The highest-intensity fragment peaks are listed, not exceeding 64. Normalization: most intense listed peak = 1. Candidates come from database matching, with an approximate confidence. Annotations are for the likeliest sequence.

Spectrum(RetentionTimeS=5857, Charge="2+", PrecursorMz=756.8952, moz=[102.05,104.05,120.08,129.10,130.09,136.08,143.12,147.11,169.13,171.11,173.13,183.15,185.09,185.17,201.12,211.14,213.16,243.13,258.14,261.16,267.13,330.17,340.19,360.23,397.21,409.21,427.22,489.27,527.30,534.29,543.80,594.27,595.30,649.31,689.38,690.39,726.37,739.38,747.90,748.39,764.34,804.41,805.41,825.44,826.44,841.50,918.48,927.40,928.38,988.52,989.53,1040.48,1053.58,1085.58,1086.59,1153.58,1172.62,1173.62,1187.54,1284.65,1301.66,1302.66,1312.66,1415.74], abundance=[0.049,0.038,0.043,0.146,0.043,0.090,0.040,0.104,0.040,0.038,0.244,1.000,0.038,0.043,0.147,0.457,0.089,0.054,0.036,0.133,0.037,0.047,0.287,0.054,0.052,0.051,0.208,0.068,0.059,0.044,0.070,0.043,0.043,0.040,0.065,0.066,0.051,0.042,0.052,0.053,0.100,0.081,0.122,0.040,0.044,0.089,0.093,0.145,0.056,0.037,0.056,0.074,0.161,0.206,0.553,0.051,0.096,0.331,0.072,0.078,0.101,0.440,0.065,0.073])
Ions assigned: 147.11: y1; 841.50: y7; 1053.58: y9; 527.30: y9++; 1312.66: y12; 201.12: b2; 258.14: b3; 129.10: y1-H2O; 130.09: y1-NH3; 173.13: a2; 102.05: immonium E
Best match: SLGN(deam)SPDPLELIEK
ID confidence: 55%
Could also be: none in contention
Precursor neutral mass: 1511.776 Da

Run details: Proteolytic enzyme: trypsin. The instrument was Orbitrap Exploris 480, and the fragmentation method was HCD.